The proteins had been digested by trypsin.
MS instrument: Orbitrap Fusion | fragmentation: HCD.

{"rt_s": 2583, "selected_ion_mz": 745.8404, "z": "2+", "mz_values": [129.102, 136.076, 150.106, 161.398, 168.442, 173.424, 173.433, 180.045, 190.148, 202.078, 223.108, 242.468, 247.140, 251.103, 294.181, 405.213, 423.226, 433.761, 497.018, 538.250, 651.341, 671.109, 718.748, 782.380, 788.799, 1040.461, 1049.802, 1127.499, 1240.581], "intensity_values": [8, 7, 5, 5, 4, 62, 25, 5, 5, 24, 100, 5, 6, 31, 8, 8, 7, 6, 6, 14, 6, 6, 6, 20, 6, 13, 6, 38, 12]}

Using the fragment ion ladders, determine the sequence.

The precursor ion at m/z 745.8404 carries charge 2+, so its neutral mass is 1489.666 Da.

y ions in order from the C-terminus, measured from water plus a proton (19.018):
y2 294.181: +275.163 = a gap that could be F + K
y3 423.226: +129.045 = E
y4 538.250: +115.024 = maybe D
y5 651.341: +113.091 = L/I
y6 782.380: +131.039 = M
y8 1040.461: +258.081 = maybe E + E
y9 1127.499: +87.038 = S
y10 1240.581: +113.082 = L/I
Going from the last y ion to the whole peptide (MH+): 250.09 = a gap that could be C + F, or S + Y

Putting the steps together: [250.09]LS[258.081]ML[115.024]E[275.163]. This is not a full sequence. Mass does not tell L from I, so L stands for either.

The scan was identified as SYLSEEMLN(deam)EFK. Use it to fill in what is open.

250.09 = SY (calculated 250.095)
258.081 = EE (calculated 258.085)
115.024 = N(deam) (calculated 115.027)
275.163 = FK (calculated 275.163)
The whole peptide comes to 1489.665 Da, against 1489.666 measured.

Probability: 0.99
Matched peaks:
y1-H2O+: 129.102
imm(Y): 136.076
a2+: 223.108
b2+: 251.103
y2+: 294.181
y3-H2O+: 405.213
y3+: 423.226
y4+: 538.250
y5+: 651.341
y6+: 782.380
y8+: 1040.461
y9+: 1127.499
y10+: 1240.581